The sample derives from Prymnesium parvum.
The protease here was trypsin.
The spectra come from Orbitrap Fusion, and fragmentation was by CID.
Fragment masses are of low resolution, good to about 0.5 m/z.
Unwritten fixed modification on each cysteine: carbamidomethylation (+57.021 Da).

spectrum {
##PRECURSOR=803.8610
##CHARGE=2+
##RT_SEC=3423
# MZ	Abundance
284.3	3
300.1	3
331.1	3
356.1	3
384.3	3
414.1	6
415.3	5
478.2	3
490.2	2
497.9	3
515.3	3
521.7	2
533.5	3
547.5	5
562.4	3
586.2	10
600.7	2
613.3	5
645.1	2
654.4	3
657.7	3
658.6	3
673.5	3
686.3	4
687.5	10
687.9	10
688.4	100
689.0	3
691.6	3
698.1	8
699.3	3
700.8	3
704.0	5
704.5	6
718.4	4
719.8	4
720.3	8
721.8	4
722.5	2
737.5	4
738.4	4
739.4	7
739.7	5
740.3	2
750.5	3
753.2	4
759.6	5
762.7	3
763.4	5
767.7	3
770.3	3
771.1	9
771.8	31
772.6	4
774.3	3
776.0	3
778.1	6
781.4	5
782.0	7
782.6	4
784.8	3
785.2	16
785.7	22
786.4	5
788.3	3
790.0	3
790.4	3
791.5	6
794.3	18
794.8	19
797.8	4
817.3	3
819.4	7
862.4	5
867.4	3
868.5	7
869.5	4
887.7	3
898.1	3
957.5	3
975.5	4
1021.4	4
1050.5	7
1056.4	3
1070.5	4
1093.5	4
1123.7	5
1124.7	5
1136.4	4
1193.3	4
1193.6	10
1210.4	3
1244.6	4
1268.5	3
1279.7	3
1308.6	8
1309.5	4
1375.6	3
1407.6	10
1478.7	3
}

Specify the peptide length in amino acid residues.
The peptide is 14 residues long.

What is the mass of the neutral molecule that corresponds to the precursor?
M = (m/z − 1.00728) × 2 = 1605.707 Da.

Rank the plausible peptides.
AKVDGDGM[Oxidation]LFCSYK, very high, 99%

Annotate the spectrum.
y10: 1193.6
y11 +D: 1308.6
y12 +V: 1407.6
b6: 586.2
b8 +GM[Oxidation]: 790.4
b10 +LF: 1050.5
y5-H2O: 686.3
y5-NH3: 687.5
b12-H2O: 1279.7
precursor-H2O^2: 794.8
y11 13C: 1309.5